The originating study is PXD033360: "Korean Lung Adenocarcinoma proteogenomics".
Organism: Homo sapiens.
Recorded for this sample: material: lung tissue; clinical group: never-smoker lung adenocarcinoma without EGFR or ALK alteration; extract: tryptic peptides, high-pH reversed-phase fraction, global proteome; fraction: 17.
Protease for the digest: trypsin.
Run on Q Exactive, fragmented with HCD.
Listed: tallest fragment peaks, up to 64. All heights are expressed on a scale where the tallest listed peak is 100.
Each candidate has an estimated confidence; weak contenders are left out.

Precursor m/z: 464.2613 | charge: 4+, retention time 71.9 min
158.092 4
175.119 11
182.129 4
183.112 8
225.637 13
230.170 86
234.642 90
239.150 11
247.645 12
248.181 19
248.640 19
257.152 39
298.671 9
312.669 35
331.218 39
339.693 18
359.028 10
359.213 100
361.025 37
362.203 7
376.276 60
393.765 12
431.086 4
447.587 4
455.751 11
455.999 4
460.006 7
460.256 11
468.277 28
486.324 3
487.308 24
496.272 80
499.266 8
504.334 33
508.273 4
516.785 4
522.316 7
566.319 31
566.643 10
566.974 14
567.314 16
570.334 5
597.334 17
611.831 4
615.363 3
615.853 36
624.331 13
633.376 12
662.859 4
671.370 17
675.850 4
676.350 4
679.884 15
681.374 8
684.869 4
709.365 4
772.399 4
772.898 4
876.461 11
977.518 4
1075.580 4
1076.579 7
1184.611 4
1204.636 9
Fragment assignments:
359.213	b1
230.170	intact tag
496.272	b2
376.276	y1
331.218	a1
615.853	y8++
312.669	b3++
504.334	y2
566.319	y7++
468.277	a2
487.308	y2-NH3
248.640	b2++
671.370	y9-NH3++
679.884	y9++
624.331	b3
633.376	y3
876.461	y5
460.256	p-NH3++++ isotope
1204.636	b8-NH3
499.266	internal-VRNE
460.006	p-NH3++++
362.203	b4++
1075.580	b7-NH3
516.785	y6++
508.273	y6-NH3++
676.350	b9++ isotope
675.850	b9++
486.324	y2-H2O
615.363	y3-H2O
Plausible peptides: {"[TMT6plex]-EHQVVRNEEQK[TMT6plex]": "99%"}
PTMs: a TMT 6/10/11-plex tag on the N-terminus and a TMT 6/10/11-plex tag on K11
Elemental formula: C73[13C]8H134N22[15N]2O25
Precursor error: -0.0 ppm
Explained intensity: 62%
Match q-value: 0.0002
Protein: Pinin (PNN, Q9H307)
Position in protein: 294-304
Taxon: Homo sapiens
Observed mass: 1853.016 Da
Residues the ladder does not order: N7-E8